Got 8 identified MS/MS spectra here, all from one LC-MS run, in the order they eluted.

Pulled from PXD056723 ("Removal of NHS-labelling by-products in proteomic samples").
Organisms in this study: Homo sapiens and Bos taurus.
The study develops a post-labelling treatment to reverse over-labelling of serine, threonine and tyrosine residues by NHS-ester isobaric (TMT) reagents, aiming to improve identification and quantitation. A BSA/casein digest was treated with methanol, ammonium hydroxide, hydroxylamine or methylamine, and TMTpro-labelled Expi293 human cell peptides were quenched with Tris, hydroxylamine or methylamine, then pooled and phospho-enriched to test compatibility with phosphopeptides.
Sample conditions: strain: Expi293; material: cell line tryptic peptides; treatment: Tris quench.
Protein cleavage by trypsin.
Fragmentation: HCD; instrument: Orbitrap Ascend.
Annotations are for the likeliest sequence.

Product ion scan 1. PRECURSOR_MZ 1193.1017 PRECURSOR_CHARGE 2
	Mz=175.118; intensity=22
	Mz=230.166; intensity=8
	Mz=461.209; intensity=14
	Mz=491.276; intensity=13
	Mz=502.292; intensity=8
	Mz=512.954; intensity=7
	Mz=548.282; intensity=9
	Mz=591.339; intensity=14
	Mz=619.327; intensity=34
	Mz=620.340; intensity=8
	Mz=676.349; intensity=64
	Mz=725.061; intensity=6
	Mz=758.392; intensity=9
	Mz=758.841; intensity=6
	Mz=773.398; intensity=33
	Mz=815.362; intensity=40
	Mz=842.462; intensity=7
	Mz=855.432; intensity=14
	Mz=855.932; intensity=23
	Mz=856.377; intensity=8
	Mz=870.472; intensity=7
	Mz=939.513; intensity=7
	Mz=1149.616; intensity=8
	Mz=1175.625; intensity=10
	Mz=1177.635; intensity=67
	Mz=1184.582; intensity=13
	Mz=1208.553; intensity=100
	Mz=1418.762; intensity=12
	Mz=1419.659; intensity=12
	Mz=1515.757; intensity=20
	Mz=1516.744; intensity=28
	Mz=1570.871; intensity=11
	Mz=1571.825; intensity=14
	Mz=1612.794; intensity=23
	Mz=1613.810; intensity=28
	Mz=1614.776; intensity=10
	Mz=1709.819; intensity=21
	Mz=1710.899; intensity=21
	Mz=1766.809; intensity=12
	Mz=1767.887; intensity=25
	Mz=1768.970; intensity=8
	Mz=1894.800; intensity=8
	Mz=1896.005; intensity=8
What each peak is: 1208.553 (y13) | 1177.635 (b10) | 676.349 (b5) | 815.362 (y9) | 619.327 (b4) | 773.398 (b6) | 1613.810 (y17 13C) | 855.932 (y18^2+ 13C) | 1612.794 (y17) | 175.118 (y1) | 1515.757 (y16) | 461.209 (y5) | 855.432 (y18^2+) | 591.339 (a4) | 1184.582 (p-NH3^2+) | 491.276 (b2) | 1570.871 (b14) | 548.282 (int. PPAQPG) | 758.392 (y16^2+) | 870.472 (b7) | 842.462 (a7)
Call: [+304.2071]-GEGAGPPPPLPPAQPGAEGGGDR (confidence 0.90)
Calculated monoisotopic mass: 2384.2045 Da

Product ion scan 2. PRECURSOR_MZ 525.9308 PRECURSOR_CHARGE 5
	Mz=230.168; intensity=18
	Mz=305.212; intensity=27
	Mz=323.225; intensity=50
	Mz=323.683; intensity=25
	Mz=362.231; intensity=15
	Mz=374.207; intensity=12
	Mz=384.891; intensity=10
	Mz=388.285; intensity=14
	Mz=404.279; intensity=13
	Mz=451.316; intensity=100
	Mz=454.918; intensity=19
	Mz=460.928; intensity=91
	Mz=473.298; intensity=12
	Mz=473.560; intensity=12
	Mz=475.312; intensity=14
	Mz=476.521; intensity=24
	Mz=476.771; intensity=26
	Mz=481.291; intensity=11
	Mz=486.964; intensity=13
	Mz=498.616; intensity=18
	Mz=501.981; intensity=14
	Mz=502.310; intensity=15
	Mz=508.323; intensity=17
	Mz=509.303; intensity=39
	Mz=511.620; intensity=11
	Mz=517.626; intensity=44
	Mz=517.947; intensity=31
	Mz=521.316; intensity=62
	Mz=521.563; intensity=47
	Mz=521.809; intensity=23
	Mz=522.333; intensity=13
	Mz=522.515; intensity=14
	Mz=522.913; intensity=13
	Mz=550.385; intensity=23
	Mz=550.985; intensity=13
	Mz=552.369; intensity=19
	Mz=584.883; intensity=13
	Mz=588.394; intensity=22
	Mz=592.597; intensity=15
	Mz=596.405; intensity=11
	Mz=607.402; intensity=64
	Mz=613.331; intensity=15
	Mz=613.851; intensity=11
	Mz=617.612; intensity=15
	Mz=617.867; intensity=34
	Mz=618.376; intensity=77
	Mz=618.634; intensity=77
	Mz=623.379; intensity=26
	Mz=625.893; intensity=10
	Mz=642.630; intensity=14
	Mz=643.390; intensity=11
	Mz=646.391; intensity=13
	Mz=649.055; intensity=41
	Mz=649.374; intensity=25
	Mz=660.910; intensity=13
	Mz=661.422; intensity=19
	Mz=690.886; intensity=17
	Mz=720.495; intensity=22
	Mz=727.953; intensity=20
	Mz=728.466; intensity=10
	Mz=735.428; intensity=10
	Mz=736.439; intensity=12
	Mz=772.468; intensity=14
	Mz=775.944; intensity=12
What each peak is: 451.316 (y1) | 305.212 (whole tag) | 623.379 (y3) | 522.515 (p-NH3^5+) | 522.333 (p-H2O^5+) | 404.279 (b1) | 660.910 (b6^2+) | 646.391 (b3) | 584.883 (y5^2+) | 736.439 (y4) | 596.405 (b5^2+)
Call: [+304.2071]-VLELK[+304.2071]EHK[+304.2071]LDGK[+304.2071] (confidence 0.90)
Calculated monoisotopic mass: 2624.6371 Da

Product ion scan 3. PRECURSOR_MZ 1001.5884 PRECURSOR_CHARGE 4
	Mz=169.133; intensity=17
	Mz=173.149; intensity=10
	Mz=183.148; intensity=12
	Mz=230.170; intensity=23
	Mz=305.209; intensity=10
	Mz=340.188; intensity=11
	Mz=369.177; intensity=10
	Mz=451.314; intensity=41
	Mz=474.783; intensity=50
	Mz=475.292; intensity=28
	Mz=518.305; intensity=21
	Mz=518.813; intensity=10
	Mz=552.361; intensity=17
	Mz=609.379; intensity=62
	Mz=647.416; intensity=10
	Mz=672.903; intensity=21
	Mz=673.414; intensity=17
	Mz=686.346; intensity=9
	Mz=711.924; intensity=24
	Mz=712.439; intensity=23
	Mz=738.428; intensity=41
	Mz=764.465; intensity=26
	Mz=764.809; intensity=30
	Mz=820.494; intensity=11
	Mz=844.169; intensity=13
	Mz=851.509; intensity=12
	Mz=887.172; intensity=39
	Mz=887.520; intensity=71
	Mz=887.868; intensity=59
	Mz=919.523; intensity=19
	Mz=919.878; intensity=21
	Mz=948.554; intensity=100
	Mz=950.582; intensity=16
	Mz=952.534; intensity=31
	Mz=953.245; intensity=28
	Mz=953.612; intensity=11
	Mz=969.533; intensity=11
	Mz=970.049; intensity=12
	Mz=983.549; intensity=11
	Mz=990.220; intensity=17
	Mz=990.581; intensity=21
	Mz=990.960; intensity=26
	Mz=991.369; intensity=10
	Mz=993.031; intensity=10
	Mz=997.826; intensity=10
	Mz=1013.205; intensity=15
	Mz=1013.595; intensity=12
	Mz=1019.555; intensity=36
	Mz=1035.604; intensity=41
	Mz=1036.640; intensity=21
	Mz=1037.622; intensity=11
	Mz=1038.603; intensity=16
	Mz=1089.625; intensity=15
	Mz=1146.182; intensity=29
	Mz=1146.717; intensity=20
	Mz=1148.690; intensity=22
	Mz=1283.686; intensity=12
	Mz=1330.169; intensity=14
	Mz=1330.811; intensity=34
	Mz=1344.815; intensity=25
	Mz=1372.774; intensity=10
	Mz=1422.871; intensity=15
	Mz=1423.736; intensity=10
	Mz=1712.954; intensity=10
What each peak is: 948.554 (y6) | 609.379 (y3) | 474.783 (y6^2+) | 451.314 (y1) | 1035.604 (y7) | 738.428 (y4) | 887.172 (b16^3+) | 1146.182 (b12^2+) | 764.465 (b12^3+) | 1344.815 (y10) | 711.924 (b7^2+) | 1148.690 (y8) | 518.305 (y7^2+) | 672.903 (y10^2+) | 919.523 (b17^3+) | 552.361 (y2) | 1422.871 (b7) | 1089.625 (b11^2+) | 844.169 (b15^3+) | 851.509 (y5) | 820.494 (b14^3+) | 969.533 (y16-NH3^2+) | 340.188 (int. ELP) | 369.177 (int. PAAE) | 647.416 (b6^2+) | 1712.954 (y14)
Call: [+304.2071]-TLVNK[+304.2071]EEPPK[+304.2071]ELPAAEPVLSPLEGTK[+304.2071] (confidence 0.99)
Calculated monoisotopic mass: 4002.3399 Da
Protein: Polymerase delta-interacting protein 3 (POLDIP3, Q9BY77)
Protein positions: 256-281
Organism: Homo sapiens

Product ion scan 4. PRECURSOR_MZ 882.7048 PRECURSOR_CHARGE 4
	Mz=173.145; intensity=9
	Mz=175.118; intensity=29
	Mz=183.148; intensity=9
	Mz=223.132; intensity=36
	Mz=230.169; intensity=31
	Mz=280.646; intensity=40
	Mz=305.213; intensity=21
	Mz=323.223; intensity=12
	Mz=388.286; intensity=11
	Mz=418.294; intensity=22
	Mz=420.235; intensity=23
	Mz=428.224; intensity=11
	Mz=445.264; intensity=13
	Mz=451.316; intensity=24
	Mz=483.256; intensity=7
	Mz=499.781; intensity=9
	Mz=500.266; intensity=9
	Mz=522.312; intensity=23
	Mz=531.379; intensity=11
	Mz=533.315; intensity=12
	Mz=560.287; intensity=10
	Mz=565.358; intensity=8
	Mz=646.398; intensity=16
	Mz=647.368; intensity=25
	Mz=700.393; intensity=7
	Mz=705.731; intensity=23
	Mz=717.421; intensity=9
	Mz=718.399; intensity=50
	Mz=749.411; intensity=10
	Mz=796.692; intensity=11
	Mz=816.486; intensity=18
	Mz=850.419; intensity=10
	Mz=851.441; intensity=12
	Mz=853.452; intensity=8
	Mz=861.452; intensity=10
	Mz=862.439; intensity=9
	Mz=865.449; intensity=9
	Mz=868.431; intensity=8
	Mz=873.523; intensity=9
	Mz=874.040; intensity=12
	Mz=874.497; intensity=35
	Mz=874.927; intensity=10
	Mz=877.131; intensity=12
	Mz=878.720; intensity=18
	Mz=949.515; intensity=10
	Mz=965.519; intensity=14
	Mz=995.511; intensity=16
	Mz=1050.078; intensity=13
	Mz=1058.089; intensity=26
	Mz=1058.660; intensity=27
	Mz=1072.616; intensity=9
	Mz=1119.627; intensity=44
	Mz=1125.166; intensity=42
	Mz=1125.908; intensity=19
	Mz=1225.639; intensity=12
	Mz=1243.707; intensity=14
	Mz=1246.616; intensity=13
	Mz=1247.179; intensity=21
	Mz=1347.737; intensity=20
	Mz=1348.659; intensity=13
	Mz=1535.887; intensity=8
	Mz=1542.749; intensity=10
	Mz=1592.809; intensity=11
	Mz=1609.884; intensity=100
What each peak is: 718.399 (b4) | 280.646 (y4^2+) | 223.132 (y3^2+) | 175.118 (y1) | 1058.089 (y15^2+) | 647.368 (b3) | 705.731 (y15^3+) | 420.235 (b1) | 305.213 (whole tag) | 995.511 (b6) | 445.264 (y3) | 1225.639 (y10-NH3) | 533.315 (b2) | 560.287 (y4) | 499.781 (y8^2+) | 700.393 (b4-H2O)
Call: [+304.2071]-DINAYNC[+57.0215]EEPTEK[+304.2071]LPFPIIDDRNR (confidence 0.90)
Calculated monoisotopic mass: 3526.8012 Da
Protein: Peroxiredoxin-6 (PRDX6, P30041)
Protein positions: 85-108
Organism: Homo sapiens

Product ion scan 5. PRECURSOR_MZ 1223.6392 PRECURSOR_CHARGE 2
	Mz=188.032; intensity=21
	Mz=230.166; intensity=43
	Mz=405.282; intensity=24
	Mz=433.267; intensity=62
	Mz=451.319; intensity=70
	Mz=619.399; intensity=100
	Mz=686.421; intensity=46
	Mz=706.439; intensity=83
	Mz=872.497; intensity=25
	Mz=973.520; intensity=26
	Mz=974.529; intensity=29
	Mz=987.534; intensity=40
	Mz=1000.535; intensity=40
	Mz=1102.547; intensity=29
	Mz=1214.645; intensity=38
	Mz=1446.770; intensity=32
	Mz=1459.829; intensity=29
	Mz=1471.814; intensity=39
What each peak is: 619.399 (y3) | 706.439 (y4) | 451.319 (y1) | 433.267 (b2) | 686.421 (b5) | 987.534 (b8) | 1000.535 (y6) | 1214.645 (p-H2O^2+) | 1446.770 (b12) | 872.497 (b7) | 405.282 (a2)
Call: [+304.2071]-GAPGVSVDMNITYMSPAK[+304.2071] (confidence 0.90)
Calculated monoisotopic mass: 2445.2893 Da
Protein: Acyl-coenzyme A thioesterase 13 (ACOT13, Q9NPJ3)
Protein positions: 78-95
Organism: Homo sapiens

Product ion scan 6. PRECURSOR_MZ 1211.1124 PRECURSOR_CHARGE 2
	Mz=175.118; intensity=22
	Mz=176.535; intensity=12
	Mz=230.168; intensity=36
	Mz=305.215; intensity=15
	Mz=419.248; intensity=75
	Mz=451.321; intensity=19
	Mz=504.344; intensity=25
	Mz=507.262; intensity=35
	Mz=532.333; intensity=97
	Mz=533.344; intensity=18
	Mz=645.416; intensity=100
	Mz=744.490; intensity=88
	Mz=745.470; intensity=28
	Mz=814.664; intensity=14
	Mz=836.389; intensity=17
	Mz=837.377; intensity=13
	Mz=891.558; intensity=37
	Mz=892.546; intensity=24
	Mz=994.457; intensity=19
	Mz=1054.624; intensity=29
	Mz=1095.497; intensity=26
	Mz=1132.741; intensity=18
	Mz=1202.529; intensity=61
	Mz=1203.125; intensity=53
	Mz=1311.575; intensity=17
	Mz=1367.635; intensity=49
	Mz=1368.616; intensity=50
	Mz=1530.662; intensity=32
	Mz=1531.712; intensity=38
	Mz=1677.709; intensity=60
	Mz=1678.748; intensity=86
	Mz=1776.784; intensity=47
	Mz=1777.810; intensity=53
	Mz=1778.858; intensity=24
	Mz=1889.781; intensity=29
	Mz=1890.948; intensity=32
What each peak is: 645.416 (b3) | 532.333 (b2) | 744.490 (b4) | 419.248 (b1) | 1677.709 (y15) | 1367.635 (y13) | 1776.784 (y16) | 891.558 (b5) | 507.262 (y4) | 1530.662 (y14) | 1054.624 (b6) | 1095.497 (y10) | 504.344 (a2) | 175.118 (y1) | 994.457 (y9) | 836.389 (y7) | 305.215 (whole tag)
Call: [+304.2071]-NIIVFYGSQTGTAEEFANR (confidence 0.99)
Calculated monoisotopic mass: 2420.2297 Da

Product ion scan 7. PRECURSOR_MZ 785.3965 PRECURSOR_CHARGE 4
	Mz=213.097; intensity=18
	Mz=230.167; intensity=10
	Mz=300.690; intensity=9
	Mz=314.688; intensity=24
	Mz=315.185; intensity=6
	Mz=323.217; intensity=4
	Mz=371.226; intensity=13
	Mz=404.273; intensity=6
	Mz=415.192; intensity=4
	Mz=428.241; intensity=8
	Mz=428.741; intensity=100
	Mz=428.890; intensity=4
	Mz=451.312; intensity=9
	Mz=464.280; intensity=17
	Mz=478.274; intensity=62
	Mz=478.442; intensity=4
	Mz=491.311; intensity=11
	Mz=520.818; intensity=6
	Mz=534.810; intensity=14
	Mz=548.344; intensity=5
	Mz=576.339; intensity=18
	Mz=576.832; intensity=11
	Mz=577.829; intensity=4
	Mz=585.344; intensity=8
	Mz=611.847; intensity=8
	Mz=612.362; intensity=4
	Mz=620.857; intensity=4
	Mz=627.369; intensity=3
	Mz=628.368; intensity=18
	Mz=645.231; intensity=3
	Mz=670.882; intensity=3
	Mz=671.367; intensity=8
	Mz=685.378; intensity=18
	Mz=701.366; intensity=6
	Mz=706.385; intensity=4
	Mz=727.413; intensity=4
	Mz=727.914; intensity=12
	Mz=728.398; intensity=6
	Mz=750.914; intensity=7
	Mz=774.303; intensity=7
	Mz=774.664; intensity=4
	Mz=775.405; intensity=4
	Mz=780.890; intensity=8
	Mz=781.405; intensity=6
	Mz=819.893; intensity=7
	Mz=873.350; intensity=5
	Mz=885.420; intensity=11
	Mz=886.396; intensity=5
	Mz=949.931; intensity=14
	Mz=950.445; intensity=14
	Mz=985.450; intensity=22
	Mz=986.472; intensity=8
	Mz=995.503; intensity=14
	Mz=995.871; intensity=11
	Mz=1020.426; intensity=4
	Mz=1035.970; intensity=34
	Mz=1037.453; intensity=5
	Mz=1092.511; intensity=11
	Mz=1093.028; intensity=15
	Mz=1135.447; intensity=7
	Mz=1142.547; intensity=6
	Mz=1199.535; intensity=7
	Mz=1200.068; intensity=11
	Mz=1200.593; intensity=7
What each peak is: 428.741 (b5^2+) | 478.274 (b6^2+) | 1035.970 (y16^2+) | 314.688 (b3^2+) | 985.450 (y15^2+) | 213.097 (y2) | 628.368 (b3) | 576.339 (b8-H2O^2+) | 685.378 (b10^2+) | 534.810 (b7^2+) | 949.931 (y14^2+) | 371.226 (b4^2+) | 491.311 (b2) | 1092.511 (y17^2+) | 885.420 (y13^2+) | 780.890 (p-H2O^4+) | 611.847 (b9-H2O^2+) | 585.344 (b8^2+) | 819.893 (y12^2+) | 1135.447 (y10) | 750.914 (b11^2+) | 404.273 (b1) | 873.350 (y8) | 1020.426 (y9) | 620.857 (b9^2+) | 415.192 (y4) | 645.231 (y6)
Call: [+304.2071]-VSHIDVITAEMAK[+304.2071]DFVEDDTTHG (confidence 0.99)
Calculated monoisotopic mass: 3137.5836 Da

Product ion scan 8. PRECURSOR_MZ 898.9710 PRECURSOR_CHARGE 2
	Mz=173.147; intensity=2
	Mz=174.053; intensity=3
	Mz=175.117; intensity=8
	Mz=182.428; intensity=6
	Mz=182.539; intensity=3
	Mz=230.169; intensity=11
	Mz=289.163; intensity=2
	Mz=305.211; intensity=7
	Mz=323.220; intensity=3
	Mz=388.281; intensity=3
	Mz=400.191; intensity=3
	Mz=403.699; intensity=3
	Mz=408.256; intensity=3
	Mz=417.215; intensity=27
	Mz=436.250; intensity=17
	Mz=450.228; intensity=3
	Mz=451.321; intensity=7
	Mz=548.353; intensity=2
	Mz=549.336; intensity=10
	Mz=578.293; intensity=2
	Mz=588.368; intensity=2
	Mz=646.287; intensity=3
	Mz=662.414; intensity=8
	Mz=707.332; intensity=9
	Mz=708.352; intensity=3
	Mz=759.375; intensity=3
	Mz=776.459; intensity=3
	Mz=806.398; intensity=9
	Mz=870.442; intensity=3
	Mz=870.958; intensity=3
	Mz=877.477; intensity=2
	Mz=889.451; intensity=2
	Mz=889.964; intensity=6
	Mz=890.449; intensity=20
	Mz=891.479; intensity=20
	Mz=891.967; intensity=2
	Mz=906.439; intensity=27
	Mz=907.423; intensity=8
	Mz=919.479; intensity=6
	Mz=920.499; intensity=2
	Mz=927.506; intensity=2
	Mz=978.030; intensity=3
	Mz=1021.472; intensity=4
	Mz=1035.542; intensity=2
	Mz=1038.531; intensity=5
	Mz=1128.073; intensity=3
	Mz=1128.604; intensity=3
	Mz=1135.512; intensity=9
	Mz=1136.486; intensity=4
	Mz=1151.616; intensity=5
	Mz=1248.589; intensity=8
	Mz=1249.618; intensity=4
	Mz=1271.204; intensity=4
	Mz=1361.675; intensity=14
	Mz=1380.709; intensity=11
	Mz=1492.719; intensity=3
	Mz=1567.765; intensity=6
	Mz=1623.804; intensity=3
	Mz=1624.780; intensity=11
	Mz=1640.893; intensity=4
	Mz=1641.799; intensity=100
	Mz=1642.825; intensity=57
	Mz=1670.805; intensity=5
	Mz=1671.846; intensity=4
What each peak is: 417.215 (y3) | 906.439 (y7) | 891.479 (b5) | 890.449 (p-NH3^2+) | 436.250 (b1) | 1361.675 (y11) | 1380.709 (b9) | 549.336 (b2) | 1135.512 (y9) | 175.117 (y1) | 1248.589 (y10) | 662.414 (b3) | 305.211 (whole tag) | 889.964 (p-H2O^2+) | 1021.472 (y8) | 408.256 (a1) | 646.287 (y5) | 400.191 (y3-NH3) | 776.459 (b4) | 759.375 (y6) | 289.163 (y2)
Call: [+304.2071]-MLLNDFLNDQNR (confidence 0.90)
Calculated monoisotopic mass: 1795.9212 Da